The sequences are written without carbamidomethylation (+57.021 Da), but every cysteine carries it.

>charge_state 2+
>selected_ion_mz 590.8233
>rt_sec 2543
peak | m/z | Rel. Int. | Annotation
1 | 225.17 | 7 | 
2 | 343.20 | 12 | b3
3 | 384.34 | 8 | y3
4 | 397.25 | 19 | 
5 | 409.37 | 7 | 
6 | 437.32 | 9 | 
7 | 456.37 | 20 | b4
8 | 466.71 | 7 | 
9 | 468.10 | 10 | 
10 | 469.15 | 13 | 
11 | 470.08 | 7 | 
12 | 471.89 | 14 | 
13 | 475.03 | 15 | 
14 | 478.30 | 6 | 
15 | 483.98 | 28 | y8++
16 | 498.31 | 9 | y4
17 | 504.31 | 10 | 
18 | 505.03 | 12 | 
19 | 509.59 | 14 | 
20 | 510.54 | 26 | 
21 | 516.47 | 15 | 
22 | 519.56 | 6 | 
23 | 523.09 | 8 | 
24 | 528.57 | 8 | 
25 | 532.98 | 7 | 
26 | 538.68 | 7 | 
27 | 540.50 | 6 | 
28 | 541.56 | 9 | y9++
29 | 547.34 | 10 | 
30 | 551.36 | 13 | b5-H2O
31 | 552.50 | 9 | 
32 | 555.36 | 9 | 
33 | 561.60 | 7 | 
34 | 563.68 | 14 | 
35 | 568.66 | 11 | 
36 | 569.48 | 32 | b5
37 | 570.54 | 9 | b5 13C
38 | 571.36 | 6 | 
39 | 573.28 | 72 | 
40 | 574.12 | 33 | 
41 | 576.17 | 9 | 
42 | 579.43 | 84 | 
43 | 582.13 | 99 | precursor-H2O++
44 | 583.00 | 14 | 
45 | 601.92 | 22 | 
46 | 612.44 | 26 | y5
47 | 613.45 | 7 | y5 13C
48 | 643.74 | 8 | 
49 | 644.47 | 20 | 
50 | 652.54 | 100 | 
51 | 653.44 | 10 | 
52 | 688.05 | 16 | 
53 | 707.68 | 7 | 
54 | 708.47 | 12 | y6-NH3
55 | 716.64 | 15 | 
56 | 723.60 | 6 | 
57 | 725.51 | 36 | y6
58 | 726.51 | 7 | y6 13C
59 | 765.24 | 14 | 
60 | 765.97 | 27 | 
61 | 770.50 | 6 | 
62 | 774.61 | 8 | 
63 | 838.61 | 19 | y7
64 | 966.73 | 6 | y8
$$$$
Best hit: VDQLLNNTQK(+8.01) (confidence 99%)
PTMs: a heavy SILAC label on K10; Calculated mass: 1179.6339 Da; Mass error: -1.6 ppm; Share of listed intensity explained: 31%; Bonds covered: 7 of 9; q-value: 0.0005; Protein match: Uncharacterized protein (NWMN_0526, A0A0H3K768); Protein positions: 452-461; Measured neutral mass: 1179.632 Da

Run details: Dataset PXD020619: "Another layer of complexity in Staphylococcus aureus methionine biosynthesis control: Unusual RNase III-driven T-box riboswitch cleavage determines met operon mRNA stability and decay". Species of origin: Staphylococcus aureus subsp. aureus str. Newman. enzyme=trypsin. The peptide ions were fragmented by CID. Fragments were measured at unit resolution, so match them within 0.5 m/z.